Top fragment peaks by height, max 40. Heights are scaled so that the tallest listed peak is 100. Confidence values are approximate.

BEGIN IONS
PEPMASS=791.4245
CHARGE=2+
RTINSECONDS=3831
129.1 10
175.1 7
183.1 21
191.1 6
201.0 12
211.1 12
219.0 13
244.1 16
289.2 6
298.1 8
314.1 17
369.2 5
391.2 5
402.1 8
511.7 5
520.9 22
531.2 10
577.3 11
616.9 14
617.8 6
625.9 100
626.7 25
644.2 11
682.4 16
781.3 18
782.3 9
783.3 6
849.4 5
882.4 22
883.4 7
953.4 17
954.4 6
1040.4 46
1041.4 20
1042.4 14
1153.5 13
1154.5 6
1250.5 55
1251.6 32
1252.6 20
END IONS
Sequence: MSLPISATHLEINR (confident, 99%)
Modified residues: none
Chemical formula: C68H116N20O21S
Theoretical neutral mass: 1580.8345 Da
Precursor mass error: -0.0 ppm
Matched intensity: 76%
Bond coverage: 12 of 13
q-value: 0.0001
Protein match: acetyl-CoA carboxylase (LOC108715603, A0A1L8HZX3)
Measured neutral mass: 1580.834 Da
Order not fixed by the main ion series: M1-S2
Fragment ions: {"y11++": 625.9, "y11": 1250.5, "y9": 1040.4, "y11 iso1": 1251.6, "y9++": 520.9, "y7": 882.4, "y9 iso1": 1041.4, "y6": 781.3, "y8": 953.4, "b3-H2O": 314.1, "y12++": 682.4, "y11-H2O++": 616.9, "b2": 219.0, "y10": 1153.5, "b2-H2O": 201.0, "y10++": 577.3, "y5": 644.2, "y4": 531.2, "y3": 402.1, "y7 iso1": 883.4, "y1": 175.1, "a2": 191.1, "y2": 289.2, "y8 iso1": 954.4, "y10 iso1": 1154.5, "y9-H2O++": 511.7}

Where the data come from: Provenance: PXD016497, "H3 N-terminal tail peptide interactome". Species sampled: Xenopus laevis. Sample conditions: material: egg extract; extract: biotinylated H3.3 N-terminal tail peptide pull-down, streptavidin beads. Enzyme: trypsin. For these measurements the instrument was Orbitrap Fusion and fragmentation was done by HCD. Low-resolution MS/MS; allow 0.5 m/z on fragment masses.